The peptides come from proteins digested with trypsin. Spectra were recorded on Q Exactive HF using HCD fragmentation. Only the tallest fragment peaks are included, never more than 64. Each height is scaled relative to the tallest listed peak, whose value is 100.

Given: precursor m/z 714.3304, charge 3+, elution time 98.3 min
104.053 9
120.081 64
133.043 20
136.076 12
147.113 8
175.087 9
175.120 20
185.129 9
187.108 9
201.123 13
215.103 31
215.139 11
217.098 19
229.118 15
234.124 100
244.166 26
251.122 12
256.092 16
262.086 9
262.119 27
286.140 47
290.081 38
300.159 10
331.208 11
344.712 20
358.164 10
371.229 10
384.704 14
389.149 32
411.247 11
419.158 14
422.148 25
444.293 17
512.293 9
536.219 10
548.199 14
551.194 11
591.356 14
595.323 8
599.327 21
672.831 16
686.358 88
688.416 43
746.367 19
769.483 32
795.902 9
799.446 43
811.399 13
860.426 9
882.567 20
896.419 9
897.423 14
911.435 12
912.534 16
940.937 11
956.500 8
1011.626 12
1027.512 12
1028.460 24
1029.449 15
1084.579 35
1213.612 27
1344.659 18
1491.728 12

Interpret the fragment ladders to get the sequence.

Neutral precursor mass: 2139.969 Da, from m/z 714.3304 at charge 3+.

Starting from water plus a proton (19.018), the y series reads from the C-terminus:
y1 175.120: +156.102 = R
y3 411.247: +236.127 = a gap that could be H + V
y4 512.293: +101.046 = T
y5 599.327: +87.034 = S
y6 686.358: +87.031 = S
y7 799.446: +113.088 = L/I
y8 912.534: +113.088 = L/I
y10 1084.579: +172.045 = a gap that could be D + G
y11 1213.612: +129.033 = E
y12 1344.659: +131.047 = M
y13 1491.728: +147.069 = F
Final y -> MH+: 649.25 = residues left unassigned

We read the b series from the N-terminus, starting from a proton (1.007):
b2 262.119: +261.112 = a gap that could be F + N
b3 422.148: +160.029 = C(+57.02)
b4 551.194: +129.046 = E

b 551.194 plus y 1491.728 differs from the neutral mass plus two protons by 99.06 = V

What the steps support is {261.112}C(cam)EVFME{172.045}LLSST{236.127}R; they leave the rest open. L stands for leucine or isoleucine, which have the same mass.

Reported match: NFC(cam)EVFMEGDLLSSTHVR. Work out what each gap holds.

NF accounts for the 261.112 gap (calc. 261.111).
GD accounts for the 172.045 gap (calc. 172.048).
HV accounts for the 236.127 gap (calc. 236.127).
Its calculated mass is 2139.972 Da, and the precursor gives 2139.969.

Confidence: very high
Annotation: 175.12 y1, 411.25 y3, 512.29 y4, 599.33 y5, 686.36 y6, 799.45 y7, 912.53 y8, 1084.58 y10, 1213.61 y11, 1344.66 y12, 672.83 y12(2+), 1491.73 y13, 746.37 y13(2+), 795.90 y14(2+), 860.43 y15(2+), 262.12 b2, 422.15 b3, 551.19 b4, 234.12 a2, 201.12 internal LS, 229.12 internal EV, 262.09 internal C(cam)E-CO, 286.14 internal GDL, 290.08 internal C(cam)E, 389.15 internal C(cam)EV, 536.22 internal FC(cam)EV, 104.05 Imm-M, 120.08 Imm-F, 133.04 Imm-C(cam)